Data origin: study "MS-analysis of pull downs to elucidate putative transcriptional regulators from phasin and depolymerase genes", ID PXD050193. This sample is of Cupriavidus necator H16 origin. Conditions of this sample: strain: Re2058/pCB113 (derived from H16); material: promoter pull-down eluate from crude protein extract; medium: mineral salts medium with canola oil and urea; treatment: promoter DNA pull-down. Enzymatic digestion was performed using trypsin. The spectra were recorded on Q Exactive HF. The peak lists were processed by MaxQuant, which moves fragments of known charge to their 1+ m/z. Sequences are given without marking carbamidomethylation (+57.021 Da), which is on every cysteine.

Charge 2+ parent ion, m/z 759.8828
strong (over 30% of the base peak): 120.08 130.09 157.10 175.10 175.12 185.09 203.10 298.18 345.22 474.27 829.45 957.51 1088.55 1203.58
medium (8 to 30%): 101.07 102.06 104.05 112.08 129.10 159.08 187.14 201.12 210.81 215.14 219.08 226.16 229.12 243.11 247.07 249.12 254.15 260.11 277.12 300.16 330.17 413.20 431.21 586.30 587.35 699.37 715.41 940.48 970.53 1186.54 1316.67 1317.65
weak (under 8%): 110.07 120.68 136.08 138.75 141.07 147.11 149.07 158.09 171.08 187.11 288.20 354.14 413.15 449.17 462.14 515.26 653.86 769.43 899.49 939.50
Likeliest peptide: TTLDMQNQLEGLR (confidence 50%); alternatively TTIDMQNQLEGLR (confidence 50%)
Peak labels for the leading candidate:
imm(Q)	101.07
imm(E)	102.06
imm(M)	104.05
y1-NH3+	158.09
a2+	175.10
y1+	175.12
b2-H2O+	185.09
internal TL-CO	187.14
internal LD-CO	201.12
b2+	203.10
internal TL	215.14
internal DM-CO	219.08
internal LD	229.12
internal QN	243.11
internal DM	247.07
internal MQ	260.11
y2+	288.20
b3-H2O+	298.18
internal LEG	300.16
internal TLD	330.17
y3+	345.22
b4-H2O+	413.20
b4+	431.21
y4+	474.27
y5+	587.35
y6+	715.41
y7+	829.45
y8-H2O+	939.50
y8-NH3+	940.48
y8+	957.51
y9+	1088.55
y10-NH3+	1186.54
y10+	1203.58
y11+	1316.67